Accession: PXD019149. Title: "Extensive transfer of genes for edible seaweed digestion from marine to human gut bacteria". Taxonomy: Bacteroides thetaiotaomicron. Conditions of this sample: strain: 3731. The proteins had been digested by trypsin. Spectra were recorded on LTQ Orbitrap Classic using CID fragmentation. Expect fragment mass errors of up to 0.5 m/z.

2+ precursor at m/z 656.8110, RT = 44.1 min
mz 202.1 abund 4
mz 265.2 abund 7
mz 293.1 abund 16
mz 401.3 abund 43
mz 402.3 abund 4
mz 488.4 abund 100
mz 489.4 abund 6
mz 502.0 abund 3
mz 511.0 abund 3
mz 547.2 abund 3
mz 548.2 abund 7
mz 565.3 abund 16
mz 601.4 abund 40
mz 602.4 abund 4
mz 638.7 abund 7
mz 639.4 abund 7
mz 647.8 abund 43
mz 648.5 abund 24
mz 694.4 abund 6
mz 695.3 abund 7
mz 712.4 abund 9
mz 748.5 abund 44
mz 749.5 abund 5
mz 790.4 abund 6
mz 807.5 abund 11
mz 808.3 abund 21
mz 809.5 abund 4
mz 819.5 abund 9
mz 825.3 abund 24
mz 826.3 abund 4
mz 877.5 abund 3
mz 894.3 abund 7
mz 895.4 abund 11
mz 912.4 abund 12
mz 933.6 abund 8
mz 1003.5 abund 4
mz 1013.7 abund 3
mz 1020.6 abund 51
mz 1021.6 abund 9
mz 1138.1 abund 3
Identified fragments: y3 +PER (401.3); y4 +S (488.4); y5 +L (601.4); y6 +F (748.5); y7 +A (819.5); y8 +N (933.6); y9 +S (1020.6); y9++ (511.0); b2 +YE (293.1); b5 +SNA (565.3); b6 +F (712.4); b7 +L (825.3); b8 +S (912.4); y9-NH3 (1003.5); b5-H2O (547.2); b5-NH3 (548.2); b6-H2O (694.4); b6-NH3 (695.3); b7-H2O (807.5); b7-NH3 (808.3); b8-H2O (894.3); b8-NH3 (895.4); a2 (265.2); parent-H2O++ (647.8); y3 isotope (402.3); y4 isotope (489.4); y5 isotope (602.4); y6 isotope (749.5); b7-NH3 isotope (809.5); b7 isotope (826.3); y9 isotope (1021.6)
First choice: YESNAFLSPER (confidence 0.99)
PTMs: none | Chemical formula: C58H85N15O20 | Backbone bonds with an ion: 7 of 10 | Residues whose order the peaks leave open: Y1-E2, P9-R11